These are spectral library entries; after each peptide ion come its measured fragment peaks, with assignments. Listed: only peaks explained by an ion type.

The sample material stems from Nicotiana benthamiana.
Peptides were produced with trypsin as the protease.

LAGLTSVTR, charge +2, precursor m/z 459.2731
    242.147; 14 "b3"
    272.157; 5 "internal-GLT"
    358.706; 5 "y7-NH3(2+)"
    375.242; 5 "y3"
    428.284; 5 "a5"
    456.273; 6 "b5"
    462.271; 22 "y4"
    563.311; 63 "y5"
    658.393; 11 "y6-H2O"
    676.402; 19 "y6"
    733.419; 100 "y7"
    804.452; 57 "y8"
Certainty: 0.99